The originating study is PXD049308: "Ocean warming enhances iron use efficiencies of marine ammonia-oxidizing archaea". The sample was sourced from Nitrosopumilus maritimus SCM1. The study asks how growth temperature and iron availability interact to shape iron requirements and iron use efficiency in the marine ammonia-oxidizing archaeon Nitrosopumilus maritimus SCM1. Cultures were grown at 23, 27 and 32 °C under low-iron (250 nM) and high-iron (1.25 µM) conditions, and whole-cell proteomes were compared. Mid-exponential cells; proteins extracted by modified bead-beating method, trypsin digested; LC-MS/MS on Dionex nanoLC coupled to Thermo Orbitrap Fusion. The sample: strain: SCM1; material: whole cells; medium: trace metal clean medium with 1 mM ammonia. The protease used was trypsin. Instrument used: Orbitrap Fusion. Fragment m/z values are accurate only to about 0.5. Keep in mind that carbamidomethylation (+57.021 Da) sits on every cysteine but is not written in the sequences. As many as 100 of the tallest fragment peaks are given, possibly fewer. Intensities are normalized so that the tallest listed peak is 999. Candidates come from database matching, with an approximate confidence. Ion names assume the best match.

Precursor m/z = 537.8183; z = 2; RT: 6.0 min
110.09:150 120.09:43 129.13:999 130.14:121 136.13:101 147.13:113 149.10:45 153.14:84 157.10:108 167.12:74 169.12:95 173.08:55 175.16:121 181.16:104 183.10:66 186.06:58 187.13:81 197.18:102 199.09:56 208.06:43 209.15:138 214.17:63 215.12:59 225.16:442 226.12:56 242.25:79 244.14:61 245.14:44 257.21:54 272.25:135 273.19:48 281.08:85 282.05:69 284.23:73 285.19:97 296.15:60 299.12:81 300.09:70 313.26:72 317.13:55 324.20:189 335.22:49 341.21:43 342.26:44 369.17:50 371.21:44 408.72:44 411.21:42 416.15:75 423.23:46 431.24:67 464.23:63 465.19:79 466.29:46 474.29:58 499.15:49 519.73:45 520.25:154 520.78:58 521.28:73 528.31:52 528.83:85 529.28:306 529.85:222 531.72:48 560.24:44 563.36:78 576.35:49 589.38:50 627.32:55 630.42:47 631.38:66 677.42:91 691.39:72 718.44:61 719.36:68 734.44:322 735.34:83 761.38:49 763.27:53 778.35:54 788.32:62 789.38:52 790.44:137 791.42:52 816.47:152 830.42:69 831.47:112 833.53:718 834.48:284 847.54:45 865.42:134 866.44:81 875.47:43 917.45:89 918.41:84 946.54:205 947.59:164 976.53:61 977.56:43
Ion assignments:
y1 175.16
y5 576.35
y6 677.42
y7 734.44
y8 833.53
y9 946.54
b2 242.25
b3 341.21
y1-H2O 157.10
y8-NH3 816.47
b2-NH3 225.16
b3-NH3 324.20
a2 214.17
a3 313.26
prec-H2O++ 529.28
y7 isotope 735.34
y8 isotope 834.48
Peptide call: KIVGTNSSLR [confident]
PTMs: none | Monoisotopic mass: 1073.6193 Da | Mass error: +2.5 ppm | Matched intensity: 32% | Bond coverage: 6 of 9 | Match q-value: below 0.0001 | Protein: Ribosomal protein S30 (Nmar_1387, A9A3M1) | Position in protein: 24-33 | Residues the ladder does not order: N6-L9